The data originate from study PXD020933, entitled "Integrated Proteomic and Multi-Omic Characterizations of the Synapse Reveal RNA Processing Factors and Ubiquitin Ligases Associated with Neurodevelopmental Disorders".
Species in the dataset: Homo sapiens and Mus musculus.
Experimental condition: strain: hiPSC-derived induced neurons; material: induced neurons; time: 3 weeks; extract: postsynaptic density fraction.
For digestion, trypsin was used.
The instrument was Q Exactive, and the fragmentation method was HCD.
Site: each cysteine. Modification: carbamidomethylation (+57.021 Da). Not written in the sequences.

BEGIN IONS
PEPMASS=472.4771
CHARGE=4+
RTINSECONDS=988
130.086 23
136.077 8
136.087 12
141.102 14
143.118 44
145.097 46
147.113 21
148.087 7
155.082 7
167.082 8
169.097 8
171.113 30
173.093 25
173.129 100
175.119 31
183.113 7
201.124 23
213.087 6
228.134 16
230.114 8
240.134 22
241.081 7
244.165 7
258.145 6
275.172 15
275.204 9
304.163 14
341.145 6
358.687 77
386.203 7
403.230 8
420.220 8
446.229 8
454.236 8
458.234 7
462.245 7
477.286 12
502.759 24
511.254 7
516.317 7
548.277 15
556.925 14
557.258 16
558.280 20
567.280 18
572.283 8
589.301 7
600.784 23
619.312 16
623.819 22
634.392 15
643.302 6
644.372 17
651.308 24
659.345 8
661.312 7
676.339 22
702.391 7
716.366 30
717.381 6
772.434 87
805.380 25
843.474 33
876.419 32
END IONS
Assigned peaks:
y1 +K: 147.113
y2 +K: 275.204
y3+++ +M: 136.087
y4 +A: 477.286
y6 +PQ: 702.391
y10++: 572.283
y11++ +G: 600.784
y12++ +T: 651.308
b2 +SL: 201.124
b4 +QE: 458.234
y1-NH3: 130.086
b2-H2O: 183.113
a2: 173.129
internal GAT: 230.114
Assignment: SLQEGATGGHSCPQAMKK - 99%
Modified residues: only the fixed ones
Formula: C76H127N25O27S2
Mass error: +1.0 ppm
Share of listed intensity explained: 24%
Bond coverage: 10 of 17
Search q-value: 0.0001
Order not shown by the fragments: S1-L2, Q3-E4, G5-A6, G9-C12, P13-Q14
Probably mixed in: VAGAQIQGAK (2+), giving b2 171.113, b3 228.134, y3 275.172, y4 403.230, y5 516.317, y6 644.372, y8 772.434, y9 843.474